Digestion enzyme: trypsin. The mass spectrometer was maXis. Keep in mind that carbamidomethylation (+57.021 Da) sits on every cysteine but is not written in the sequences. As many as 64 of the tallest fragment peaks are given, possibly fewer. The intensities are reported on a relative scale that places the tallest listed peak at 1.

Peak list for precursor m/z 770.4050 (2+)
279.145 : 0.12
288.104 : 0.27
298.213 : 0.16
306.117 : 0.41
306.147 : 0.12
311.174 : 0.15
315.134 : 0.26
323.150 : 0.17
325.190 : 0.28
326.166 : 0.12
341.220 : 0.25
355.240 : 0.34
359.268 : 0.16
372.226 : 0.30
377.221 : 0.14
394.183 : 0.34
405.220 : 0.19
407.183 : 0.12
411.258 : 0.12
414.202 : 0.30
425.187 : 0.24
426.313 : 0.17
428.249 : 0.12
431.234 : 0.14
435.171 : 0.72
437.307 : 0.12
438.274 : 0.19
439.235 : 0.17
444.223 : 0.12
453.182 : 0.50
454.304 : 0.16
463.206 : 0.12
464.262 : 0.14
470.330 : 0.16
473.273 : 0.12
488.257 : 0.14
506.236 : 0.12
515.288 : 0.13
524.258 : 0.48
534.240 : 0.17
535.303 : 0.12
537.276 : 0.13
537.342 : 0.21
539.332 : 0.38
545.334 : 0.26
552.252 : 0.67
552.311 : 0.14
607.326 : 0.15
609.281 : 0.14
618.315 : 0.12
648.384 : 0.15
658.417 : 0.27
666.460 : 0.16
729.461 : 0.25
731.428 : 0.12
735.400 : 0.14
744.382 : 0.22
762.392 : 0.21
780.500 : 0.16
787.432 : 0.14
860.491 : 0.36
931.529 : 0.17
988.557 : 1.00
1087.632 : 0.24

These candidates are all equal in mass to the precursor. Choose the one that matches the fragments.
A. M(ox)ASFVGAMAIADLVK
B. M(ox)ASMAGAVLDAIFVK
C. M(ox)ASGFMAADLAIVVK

The answer is A. Series b and y, matched ions: 12 for A, 1 for B and 1 for C.

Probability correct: 99%
Peaks accounted for: [(288.10, "b3-18"), (306.12, "b3"), (306.15, "ASF internal"), (359.27, "y3"), (425.19, "a4"), (435.17, "b4-18"), (453.18, "b4"), (488.26, "b5-64"), (524.26, "a5"), (534.24, "b5-18"), (535.30, "y11-18^2+"), (545.33, "y5"), (552.25, "b5"), (609.28, "b6"), (658.42, "y6"), (729.46, "y7"), (860.49, "y8"), (931.53, "y9"), (988.56, "y10"), (1087.63, "y11")]